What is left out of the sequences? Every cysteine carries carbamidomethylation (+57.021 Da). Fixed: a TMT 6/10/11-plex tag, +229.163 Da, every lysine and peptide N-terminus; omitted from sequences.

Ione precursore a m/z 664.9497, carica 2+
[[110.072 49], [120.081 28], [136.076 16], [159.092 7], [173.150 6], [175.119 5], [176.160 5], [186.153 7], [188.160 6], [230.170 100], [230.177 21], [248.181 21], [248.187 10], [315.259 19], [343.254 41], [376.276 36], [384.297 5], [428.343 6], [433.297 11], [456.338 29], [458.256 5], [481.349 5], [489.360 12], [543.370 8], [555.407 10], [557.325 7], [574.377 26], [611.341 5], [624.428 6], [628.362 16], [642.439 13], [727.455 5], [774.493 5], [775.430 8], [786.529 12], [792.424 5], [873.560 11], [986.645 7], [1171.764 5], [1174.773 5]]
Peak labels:
mz,ion
376.276,y1 +K
574.377,y3 +PT
774.493,y5 +SL
873.560,y6 +V
986.645,y7 +L
343.254,b1 +L
456.338,b2 +L
555.407,b3 +V
642.439,b4 +S
624.428,b4-H2O
315.259,a1
428.343,a2
230.170,tag ion
Sequence: LLVSLPTK, 99%
Mods: only the fixed ones
Molecular formula: C57[13C]8H115N11[15N]2O15
Calculated monoisotopic mass: 1327.8845 Da
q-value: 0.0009
Protein's organism: Homo sapiens
Neutral mass: 1327.885 Da
Residues whose order the peaks leave open: P6-T7

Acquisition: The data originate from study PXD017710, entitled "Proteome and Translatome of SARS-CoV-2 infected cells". Sample: Homo sapiens. Conditions of this sample: run type: fraction series; material: cells; fraction: 8. Peptides were produced with trypsin as the protease. Precursors were fragmented using HCD; instrument: Q Exactive HF.